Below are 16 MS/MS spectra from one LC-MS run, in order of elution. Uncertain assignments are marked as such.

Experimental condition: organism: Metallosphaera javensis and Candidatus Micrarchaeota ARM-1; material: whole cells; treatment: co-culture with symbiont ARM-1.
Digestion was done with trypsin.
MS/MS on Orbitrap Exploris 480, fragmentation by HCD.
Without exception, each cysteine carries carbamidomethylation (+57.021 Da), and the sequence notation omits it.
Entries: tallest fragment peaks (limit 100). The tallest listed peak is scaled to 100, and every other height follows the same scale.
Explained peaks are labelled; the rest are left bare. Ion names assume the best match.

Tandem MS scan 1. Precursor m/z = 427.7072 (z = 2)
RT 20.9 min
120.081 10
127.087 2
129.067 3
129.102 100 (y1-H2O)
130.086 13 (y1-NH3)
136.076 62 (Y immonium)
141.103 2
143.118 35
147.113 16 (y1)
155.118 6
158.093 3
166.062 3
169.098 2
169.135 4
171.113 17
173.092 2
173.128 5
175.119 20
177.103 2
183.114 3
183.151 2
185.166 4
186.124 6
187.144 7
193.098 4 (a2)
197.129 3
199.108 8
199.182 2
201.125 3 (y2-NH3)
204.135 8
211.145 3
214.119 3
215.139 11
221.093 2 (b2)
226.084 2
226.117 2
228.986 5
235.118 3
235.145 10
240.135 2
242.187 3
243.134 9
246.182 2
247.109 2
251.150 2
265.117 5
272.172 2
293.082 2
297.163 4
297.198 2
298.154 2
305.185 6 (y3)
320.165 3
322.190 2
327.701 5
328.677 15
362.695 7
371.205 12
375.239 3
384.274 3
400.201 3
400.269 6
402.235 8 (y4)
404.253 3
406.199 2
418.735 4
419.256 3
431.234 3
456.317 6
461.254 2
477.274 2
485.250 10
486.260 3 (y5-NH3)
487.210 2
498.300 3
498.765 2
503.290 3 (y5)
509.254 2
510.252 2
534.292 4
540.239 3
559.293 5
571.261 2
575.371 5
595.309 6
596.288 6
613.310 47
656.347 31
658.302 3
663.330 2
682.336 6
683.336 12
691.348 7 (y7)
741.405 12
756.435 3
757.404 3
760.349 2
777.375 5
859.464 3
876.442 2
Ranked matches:
  YGMTPSAK (85%)

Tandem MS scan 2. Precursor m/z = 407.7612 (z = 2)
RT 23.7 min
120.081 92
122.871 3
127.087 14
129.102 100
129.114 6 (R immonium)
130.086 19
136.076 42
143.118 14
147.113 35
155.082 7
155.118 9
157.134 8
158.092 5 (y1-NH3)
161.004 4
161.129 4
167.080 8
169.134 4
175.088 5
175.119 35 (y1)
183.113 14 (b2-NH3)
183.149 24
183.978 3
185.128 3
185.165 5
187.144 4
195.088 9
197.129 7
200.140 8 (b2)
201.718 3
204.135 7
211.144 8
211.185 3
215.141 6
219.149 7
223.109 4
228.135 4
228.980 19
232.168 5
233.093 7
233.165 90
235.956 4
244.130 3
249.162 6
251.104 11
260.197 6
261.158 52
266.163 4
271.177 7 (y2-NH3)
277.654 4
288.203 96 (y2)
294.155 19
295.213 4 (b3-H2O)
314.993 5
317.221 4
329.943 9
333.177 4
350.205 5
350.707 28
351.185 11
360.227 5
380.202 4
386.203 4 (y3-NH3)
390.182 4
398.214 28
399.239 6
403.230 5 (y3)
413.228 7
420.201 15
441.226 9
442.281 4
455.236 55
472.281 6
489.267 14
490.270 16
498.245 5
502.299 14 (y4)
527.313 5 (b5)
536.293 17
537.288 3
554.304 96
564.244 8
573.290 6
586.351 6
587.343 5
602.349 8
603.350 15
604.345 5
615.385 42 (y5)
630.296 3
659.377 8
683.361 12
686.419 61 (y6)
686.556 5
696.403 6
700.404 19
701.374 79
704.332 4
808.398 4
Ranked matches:
  KAIVDLR (95%)

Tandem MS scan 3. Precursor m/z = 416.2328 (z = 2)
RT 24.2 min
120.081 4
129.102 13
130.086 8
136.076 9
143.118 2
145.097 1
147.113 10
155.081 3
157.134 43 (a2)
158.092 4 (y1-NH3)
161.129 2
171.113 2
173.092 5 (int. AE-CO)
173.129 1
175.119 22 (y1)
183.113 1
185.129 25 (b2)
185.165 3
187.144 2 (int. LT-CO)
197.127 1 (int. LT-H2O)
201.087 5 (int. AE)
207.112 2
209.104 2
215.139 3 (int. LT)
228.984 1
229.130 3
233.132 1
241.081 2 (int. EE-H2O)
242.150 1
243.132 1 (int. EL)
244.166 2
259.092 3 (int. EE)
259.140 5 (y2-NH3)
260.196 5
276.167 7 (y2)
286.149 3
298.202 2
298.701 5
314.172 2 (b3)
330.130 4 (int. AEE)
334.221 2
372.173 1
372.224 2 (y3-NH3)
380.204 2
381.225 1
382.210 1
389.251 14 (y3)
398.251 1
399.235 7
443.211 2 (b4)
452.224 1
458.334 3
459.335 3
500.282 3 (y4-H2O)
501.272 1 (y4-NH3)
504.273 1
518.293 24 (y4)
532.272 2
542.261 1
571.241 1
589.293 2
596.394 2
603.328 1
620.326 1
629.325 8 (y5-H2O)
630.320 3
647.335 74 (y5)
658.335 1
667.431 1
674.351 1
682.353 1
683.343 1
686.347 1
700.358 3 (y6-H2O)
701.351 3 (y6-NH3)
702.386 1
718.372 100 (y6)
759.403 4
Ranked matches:
  IAEELTR (95%)

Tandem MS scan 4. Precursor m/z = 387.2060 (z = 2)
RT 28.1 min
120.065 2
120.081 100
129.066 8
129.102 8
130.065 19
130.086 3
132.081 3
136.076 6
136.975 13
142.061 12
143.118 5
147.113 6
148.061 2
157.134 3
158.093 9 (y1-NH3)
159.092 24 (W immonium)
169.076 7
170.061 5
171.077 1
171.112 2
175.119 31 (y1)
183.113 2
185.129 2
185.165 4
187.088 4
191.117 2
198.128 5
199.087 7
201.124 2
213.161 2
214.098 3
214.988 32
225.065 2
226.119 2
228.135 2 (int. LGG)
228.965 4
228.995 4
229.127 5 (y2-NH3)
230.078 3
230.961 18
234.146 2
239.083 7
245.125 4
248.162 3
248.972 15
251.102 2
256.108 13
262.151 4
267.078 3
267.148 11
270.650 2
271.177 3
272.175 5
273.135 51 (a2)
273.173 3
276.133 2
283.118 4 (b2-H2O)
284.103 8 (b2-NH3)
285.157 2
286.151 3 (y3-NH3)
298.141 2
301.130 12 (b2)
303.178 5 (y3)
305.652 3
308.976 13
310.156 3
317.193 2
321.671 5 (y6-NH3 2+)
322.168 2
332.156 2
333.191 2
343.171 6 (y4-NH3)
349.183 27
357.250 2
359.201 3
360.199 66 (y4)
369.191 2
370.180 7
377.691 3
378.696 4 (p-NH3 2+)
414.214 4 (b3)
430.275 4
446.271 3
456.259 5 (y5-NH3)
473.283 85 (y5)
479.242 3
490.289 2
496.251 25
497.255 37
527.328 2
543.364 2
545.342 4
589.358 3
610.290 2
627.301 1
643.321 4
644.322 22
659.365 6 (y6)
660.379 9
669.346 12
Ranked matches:
  NWLGGAR (80%)

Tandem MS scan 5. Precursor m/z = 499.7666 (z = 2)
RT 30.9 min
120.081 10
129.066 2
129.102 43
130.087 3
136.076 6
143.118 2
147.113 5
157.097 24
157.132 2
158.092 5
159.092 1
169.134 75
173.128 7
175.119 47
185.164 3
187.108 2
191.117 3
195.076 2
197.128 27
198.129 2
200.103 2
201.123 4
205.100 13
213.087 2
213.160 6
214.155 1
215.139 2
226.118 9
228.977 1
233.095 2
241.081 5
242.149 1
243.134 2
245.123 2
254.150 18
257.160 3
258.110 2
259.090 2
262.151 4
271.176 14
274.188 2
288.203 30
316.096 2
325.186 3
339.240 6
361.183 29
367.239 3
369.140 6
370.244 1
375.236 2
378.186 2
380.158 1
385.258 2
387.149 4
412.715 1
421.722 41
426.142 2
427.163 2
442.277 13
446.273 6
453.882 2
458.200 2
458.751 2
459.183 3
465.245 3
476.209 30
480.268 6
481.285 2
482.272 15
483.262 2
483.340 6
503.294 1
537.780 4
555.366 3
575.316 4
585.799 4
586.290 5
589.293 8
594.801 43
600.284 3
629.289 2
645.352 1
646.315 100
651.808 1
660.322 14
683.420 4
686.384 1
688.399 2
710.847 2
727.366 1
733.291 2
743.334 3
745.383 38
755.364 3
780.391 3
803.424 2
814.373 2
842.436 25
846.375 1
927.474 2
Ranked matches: no peptide assigned

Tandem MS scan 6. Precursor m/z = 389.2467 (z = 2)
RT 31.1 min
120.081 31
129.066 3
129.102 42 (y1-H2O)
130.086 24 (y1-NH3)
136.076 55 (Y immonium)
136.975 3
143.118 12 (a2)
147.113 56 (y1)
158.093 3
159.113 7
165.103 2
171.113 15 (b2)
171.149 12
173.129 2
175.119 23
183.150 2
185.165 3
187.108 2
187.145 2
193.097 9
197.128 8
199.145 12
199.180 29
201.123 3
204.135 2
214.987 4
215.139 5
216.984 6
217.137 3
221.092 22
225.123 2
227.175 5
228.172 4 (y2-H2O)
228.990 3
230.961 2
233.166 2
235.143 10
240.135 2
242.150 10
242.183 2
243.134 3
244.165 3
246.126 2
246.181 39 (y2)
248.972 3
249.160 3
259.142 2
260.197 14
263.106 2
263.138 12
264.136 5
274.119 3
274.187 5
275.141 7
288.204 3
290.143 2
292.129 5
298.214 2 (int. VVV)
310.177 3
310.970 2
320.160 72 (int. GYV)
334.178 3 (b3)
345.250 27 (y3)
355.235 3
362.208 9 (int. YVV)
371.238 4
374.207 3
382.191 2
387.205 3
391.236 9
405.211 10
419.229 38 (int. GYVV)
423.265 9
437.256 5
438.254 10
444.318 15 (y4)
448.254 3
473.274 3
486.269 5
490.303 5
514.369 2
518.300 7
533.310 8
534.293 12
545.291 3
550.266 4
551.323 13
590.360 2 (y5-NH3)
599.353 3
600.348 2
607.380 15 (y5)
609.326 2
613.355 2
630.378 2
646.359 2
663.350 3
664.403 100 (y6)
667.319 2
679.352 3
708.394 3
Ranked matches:
  IGYVVVK (95%)

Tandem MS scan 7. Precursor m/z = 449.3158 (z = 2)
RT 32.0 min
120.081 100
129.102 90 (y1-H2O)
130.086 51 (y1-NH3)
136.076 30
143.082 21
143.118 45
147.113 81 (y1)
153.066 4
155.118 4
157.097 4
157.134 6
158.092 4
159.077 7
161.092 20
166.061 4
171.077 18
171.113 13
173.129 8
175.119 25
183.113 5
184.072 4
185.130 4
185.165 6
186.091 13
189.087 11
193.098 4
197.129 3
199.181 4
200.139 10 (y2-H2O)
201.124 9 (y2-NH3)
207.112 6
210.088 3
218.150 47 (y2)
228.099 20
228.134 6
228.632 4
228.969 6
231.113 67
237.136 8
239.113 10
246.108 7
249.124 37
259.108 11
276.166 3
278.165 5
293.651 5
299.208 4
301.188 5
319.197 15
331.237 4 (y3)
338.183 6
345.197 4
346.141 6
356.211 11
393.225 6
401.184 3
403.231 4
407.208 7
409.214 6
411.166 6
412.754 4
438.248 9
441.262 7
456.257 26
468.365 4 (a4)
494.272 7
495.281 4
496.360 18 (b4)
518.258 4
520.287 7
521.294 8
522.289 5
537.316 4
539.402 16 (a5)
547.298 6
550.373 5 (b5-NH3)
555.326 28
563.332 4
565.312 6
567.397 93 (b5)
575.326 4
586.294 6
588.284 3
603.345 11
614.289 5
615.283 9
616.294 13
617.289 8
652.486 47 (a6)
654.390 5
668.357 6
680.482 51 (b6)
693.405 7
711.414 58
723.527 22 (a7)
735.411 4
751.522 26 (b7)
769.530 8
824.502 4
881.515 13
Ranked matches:
  RLLLAIAK (35%)

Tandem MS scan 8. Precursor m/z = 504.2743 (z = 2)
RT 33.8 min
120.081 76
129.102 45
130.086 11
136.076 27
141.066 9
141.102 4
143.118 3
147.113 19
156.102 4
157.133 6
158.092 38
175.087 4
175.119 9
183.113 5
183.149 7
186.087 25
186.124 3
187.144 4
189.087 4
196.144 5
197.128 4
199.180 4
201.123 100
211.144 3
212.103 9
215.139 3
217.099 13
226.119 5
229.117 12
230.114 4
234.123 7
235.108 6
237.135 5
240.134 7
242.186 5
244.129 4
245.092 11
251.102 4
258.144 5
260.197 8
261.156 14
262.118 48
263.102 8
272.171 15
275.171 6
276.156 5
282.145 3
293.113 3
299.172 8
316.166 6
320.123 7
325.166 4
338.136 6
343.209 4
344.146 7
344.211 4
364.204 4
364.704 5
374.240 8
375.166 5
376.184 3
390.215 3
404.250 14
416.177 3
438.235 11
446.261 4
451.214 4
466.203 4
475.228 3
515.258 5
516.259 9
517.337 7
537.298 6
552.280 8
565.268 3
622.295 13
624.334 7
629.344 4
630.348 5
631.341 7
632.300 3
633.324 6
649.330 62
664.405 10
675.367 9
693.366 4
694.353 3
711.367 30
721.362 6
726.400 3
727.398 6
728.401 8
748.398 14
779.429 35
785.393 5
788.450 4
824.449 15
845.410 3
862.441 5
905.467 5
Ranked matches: none found

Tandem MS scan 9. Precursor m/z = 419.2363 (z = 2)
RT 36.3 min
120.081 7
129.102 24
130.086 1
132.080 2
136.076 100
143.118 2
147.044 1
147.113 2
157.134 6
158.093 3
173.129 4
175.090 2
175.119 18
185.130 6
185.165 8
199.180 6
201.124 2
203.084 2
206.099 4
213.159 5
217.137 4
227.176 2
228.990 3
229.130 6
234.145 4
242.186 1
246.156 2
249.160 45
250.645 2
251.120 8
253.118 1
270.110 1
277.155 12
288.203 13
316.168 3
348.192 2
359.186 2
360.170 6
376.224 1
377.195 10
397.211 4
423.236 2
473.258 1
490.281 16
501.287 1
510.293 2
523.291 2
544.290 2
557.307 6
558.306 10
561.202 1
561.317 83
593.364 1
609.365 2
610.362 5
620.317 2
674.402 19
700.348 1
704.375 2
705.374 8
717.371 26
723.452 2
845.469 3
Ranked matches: unassigned

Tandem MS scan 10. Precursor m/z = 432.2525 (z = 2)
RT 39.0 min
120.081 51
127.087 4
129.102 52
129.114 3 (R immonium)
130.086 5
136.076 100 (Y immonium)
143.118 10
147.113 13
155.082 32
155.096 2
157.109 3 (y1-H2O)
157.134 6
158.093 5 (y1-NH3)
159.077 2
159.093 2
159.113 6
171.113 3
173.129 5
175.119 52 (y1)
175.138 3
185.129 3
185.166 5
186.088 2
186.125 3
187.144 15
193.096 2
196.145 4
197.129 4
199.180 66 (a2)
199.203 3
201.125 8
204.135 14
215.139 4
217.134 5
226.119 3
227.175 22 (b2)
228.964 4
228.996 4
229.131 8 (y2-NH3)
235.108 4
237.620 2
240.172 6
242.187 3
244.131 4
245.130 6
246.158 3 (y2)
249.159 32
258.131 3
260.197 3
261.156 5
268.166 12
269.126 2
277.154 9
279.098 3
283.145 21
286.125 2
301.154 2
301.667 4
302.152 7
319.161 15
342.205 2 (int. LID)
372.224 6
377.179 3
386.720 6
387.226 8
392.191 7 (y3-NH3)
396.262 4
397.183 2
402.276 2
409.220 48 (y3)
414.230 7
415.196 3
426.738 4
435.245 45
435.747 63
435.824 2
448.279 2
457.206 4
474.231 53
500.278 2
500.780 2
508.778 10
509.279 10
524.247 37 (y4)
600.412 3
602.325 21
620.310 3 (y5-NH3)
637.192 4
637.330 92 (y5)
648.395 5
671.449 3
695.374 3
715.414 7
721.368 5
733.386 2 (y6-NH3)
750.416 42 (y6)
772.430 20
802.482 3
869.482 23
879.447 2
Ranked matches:
  ILIDYAR (95%)

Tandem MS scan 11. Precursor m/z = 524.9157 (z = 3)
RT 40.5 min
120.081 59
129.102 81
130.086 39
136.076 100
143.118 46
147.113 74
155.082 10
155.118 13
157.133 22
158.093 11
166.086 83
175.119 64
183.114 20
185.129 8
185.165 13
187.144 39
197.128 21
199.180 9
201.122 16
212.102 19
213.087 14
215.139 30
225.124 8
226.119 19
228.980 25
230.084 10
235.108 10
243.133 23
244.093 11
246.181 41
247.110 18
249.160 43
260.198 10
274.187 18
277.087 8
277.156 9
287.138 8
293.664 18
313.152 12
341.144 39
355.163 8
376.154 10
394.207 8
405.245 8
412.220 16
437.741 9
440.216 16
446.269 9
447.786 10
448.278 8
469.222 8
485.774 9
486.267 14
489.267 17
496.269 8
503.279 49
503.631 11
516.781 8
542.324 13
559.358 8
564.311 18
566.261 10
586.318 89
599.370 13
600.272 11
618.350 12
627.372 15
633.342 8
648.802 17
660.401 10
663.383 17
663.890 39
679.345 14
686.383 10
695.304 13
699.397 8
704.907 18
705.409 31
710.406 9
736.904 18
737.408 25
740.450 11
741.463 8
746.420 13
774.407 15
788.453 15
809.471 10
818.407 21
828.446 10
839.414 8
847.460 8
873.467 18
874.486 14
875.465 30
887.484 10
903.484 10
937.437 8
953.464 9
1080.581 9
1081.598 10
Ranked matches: unknown

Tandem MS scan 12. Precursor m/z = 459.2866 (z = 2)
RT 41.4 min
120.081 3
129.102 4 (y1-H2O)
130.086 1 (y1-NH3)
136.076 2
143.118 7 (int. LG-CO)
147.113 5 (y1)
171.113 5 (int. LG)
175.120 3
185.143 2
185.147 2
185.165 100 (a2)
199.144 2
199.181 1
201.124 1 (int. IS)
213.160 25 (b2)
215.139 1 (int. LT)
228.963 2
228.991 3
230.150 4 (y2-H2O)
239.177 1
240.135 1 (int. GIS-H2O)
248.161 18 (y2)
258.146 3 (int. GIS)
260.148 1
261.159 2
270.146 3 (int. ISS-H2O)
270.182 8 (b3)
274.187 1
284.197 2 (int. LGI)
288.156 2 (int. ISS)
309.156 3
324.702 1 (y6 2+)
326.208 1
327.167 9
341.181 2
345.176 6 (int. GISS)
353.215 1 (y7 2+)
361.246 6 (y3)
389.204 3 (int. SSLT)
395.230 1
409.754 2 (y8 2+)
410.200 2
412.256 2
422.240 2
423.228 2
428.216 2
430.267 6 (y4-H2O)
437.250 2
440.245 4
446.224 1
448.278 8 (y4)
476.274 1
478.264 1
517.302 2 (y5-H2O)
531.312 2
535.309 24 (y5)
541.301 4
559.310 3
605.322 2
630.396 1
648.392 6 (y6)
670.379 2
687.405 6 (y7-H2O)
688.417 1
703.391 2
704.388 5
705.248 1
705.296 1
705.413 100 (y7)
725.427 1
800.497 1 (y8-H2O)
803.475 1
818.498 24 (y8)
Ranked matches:
  VLGISSLTK (99%)

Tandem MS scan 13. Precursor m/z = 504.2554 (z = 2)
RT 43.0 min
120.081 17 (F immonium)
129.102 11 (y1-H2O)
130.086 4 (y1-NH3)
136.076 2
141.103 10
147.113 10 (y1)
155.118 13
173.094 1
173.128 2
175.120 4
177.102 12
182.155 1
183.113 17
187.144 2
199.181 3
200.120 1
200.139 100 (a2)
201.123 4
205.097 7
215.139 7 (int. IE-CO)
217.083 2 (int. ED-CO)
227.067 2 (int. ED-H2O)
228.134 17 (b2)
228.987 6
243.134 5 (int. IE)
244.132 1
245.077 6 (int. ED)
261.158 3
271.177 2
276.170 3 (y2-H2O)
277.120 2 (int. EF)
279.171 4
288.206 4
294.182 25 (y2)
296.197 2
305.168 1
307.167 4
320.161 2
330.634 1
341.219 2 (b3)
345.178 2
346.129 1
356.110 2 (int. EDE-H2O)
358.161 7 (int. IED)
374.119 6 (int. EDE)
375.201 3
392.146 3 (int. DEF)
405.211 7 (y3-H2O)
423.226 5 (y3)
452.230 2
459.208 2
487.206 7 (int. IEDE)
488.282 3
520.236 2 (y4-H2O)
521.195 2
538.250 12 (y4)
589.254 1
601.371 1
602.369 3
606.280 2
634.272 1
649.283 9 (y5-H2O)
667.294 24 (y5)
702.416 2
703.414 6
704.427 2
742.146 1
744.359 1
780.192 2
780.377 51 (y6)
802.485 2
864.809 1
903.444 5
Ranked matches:
  NLIEDEFK (95%)

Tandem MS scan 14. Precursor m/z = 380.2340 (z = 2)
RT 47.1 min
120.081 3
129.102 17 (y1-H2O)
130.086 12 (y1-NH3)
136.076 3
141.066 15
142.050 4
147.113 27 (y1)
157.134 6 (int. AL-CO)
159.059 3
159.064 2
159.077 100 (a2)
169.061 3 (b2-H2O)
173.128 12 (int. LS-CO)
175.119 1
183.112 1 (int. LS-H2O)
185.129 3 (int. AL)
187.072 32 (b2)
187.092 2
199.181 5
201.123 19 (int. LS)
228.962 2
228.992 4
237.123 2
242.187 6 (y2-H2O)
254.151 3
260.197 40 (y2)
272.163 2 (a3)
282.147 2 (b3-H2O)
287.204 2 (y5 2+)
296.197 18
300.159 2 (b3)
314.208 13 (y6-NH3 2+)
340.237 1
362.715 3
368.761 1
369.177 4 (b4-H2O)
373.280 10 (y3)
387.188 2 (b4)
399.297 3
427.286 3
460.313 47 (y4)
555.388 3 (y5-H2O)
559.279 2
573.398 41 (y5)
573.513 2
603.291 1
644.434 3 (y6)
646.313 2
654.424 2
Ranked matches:
  DALSILK (95%)

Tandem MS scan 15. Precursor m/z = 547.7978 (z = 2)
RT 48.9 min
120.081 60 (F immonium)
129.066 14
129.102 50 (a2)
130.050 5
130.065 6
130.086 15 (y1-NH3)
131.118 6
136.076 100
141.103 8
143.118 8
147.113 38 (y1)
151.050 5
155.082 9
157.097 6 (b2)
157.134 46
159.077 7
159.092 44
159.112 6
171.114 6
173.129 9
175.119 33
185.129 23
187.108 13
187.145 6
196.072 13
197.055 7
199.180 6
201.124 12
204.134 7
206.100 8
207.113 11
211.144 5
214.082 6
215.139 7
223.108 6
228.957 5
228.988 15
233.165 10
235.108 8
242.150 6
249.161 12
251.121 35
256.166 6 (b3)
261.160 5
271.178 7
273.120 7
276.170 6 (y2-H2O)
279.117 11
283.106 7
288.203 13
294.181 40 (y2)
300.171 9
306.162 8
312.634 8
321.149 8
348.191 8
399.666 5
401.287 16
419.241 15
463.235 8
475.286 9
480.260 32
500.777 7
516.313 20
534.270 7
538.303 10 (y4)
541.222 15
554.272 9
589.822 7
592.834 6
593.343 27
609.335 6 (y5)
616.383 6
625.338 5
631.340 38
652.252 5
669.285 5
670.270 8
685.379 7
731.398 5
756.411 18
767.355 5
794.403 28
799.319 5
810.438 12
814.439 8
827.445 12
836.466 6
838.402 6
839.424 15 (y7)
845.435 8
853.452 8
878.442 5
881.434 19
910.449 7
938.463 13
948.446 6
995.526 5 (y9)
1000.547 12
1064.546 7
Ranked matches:
  VGVTEAPFFK (90%)

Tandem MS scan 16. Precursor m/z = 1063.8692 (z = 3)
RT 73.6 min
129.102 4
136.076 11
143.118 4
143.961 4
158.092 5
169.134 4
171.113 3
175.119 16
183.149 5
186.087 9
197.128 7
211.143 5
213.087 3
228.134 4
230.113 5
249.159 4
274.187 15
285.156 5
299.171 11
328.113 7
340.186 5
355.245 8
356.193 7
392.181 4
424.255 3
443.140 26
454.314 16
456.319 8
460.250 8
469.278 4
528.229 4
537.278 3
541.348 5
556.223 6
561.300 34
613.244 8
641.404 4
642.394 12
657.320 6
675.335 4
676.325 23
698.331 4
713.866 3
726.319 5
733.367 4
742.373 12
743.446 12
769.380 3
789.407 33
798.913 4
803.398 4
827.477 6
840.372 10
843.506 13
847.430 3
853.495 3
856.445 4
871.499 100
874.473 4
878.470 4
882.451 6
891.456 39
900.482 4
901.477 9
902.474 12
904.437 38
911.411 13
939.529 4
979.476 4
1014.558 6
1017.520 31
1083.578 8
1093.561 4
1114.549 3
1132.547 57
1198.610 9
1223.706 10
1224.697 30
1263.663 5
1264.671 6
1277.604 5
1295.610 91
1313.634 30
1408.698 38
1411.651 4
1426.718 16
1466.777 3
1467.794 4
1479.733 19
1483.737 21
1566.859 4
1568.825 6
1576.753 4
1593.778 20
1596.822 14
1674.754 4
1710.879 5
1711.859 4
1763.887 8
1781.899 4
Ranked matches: no reliable match